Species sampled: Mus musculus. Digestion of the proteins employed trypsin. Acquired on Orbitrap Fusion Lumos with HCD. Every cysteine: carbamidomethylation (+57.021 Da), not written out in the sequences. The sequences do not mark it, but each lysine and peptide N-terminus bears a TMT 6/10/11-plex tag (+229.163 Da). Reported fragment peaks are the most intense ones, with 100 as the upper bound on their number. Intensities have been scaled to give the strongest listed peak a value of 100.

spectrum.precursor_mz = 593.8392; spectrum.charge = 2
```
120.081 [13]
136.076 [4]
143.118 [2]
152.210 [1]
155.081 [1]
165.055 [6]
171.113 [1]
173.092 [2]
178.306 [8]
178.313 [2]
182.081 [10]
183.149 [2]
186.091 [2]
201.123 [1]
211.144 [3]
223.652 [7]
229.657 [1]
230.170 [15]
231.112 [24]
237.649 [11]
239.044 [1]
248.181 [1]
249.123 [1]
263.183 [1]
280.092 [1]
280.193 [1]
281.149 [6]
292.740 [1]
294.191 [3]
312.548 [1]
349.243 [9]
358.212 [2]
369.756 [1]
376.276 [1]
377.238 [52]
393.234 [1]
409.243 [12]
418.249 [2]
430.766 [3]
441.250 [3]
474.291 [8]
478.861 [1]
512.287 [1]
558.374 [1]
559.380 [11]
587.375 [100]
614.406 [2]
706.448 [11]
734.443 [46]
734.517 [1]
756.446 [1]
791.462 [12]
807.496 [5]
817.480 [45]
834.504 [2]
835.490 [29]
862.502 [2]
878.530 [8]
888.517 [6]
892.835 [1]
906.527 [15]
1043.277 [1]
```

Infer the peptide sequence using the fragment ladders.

Taking the precursor at m/z 593.8392 with its charge of 2+, we get a neutral mass of 1185.664 Da.

b ladder, read from the N-terminal end, beginning with a proton (1.007):
b1 377.238: +376.231 = F with the terminal +229.16
b2 474.291: +97.053 = P
b3 587.375: +113.084 = L/I
b4 734.443: +147.068 = F
b5 835.490: +101.047 = T
b6 906.527: +71.037 = A
The gap from the last b ion to the whole peptide (MH+, less water) is 262.13, which corresponds to tentatively V + Y, order unknown

So far the sequence reads FPLFTA[262.13], with masses in place of the unread parts. L stands for leucine or isoleucine, which have the same mass.

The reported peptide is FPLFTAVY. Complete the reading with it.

Gap 262.13 -> VY (262.132)
Total: 1185.664 Da calculated, 1185.664 Da from the precursor.

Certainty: almost certain, 99%
Labelled peaks: imm. F at 120.081, imm. Y at 136.076, int AV-CO at 143.118, int TA-H2O at 155.081, int AV at 171.113, int TA at 173.092, y1 at 182.081, int PL-CO at 183.149, int PL at 211.144, cleaved tag at 230.170, int FT-H2O at 231.112, int FT at 249.123, y2 at 281.149, a1 at 349.243, int PLF at 358.212, b1 at 377.238, b2 at 474.291, a3 at 559.380, b3 at 587.375, a4 at 706.448, b4 at 734.443, a5 at 807.496, b5-H2O at 817.480, b5 at 835.490, a6 at 878.530, b6-H2O at 888.517, b6 at 906.527